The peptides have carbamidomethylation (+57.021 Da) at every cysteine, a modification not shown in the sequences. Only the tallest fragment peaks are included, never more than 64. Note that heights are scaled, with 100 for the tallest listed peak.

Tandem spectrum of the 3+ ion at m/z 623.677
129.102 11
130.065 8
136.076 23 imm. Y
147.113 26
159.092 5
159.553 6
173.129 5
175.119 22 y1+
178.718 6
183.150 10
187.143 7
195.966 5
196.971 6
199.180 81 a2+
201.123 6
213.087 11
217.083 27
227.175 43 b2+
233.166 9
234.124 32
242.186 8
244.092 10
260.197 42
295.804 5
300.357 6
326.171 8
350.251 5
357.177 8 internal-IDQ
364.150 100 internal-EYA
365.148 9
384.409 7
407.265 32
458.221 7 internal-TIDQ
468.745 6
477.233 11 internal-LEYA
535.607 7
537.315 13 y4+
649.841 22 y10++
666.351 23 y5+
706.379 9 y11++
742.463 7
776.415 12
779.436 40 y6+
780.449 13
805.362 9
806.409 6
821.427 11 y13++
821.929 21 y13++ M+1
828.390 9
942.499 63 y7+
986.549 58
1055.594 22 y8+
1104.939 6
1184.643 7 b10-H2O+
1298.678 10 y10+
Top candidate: LLETIDQLYLEYAKR as its M+1 isotope (fairly confident, 90%)
Share of listed intensity explained: 55%; Cleavages seen: 9 of 14; Order taken from the database: E3-T4, D6-Q7, Y12-K14

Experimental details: Sample origin: Homo sapiens. Recorded for this sample: material: lung tissue; clinical group: lung adenocarcinoma tumor; method: nanoLC-MS/MS, Q Exactive Plus, data-dependent, label-free. Digested with trypsin. The spectra were recorded with HCD fragmentation.